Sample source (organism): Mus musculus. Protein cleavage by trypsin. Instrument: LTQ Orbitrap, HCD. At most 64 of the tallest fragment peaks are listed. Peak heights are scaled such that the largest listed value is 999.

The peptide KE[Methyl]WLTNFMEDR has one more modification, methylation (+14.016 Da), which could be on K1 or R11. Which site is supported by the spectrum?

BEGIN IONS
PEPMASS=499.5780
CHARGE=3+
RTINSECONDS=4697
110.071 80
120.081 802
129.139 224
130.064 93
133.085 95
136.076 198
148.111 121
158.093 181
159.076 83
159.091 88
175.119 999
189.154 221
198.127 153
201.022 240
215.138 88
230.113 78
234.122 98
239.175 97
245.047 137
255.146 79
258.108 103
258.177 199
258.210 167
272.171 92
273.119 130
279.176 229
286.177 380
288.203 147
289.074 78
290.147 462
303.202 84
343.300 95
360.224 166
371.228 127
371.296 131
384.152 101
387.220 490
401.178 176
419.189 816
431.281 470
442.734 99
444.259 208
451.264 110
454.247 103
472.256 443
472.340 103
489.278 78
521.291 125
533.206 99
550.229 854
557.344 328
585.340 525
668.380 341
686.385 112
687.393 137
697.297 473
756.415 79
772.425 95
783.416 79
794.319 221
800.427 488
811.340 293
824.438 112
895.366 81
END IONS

Modification at K1 explains y1 at 175.119, y3 at 419.189 and y4 at 550.229; modification at R11 does not. The modification sits at K1, so the peptide is K[Methyl]E[Methyl]WLTNFMEDR.

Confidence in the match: 90%
Ion assignments: [(175.12, "y1"), (550.23, "y4"), (419.19, "y3"), (120.08, "immonium F"), (585.34, "b4"), (800.43, "b6"), (697.30, "y5"), (290.15, "y2"), (472.26, "b3"), (286.18, "b2"), (668.38, "b5-H2O"), (557.34, "a4"), (811.34, "y6"), (794.32, "y6-NH3"), (444.26, "a3"), (158.09, "y1-NH3"), (401.18, "y3-H2O"), (273.12, "y2-NH3"), (686.39, "b5"), (454.25, "b3-H2O"), (533.21, "y4-NH3"), (215.14, "int LT"), (159.09, "immonium W"), (895.37, "y7-NH3")]